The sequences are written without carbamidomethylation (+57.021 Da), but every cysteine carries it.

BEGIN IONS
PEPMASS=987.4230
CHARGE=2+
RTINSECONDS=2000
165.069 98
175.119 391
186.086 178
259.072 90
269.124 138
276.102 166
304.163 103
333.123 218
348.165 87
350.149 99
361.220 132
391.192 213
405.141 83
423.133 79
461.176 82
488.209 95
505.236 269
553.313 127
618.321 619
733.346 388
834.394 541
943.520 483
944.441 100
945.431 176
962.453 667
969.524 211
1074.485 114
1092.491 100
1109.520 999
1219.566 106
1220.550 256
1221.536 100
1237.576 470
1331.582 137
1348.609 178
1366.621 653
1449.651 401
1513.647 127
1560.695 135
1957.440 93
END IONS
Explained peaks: y1 175.119, b2 186.086, b3-CH4SO 269.124, internal-M(+15.99)Q 276.102, y2 304.163, b3 333.123, y3 391.192, internal-QM(+15.99)E 405.141, internal-M(+15.99)QM(+15.99) 423.133, b4 461.176, y4-NH3 488.209, y4 505.236, y5 618.321, y6 733.346, y7 834.394, y8-H2O 944.441, y8-NH3 945.431, y8 962.453, y9-NH3 1092.491, y9 1109.520, y10-H2O 1219.566, y10-NH3 1220.550, y10 1237.576, y11-H2O 1348.609, y11 1366.621, y12-CH4SO 1449.651, y12 1513.647
Top candidate: ANM(+15.99)QM(+15.99)EQFQTDLNSER [99%]
Calculated mass: 1972.8255 Da | Precursor error: +3.0 ppm | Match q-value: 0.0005 | Neutral mass: 1972.831 Da

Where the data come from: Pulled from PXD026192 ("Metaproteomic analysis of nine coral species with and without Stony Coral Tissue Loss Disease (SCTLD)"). Conditions of this sample: organism: Meandrina meandrites; material: coral nubbin (tissue with skeleton). For digestion, trypsin was used. Mass spectrometer: Orbitrap Fusion Lumos.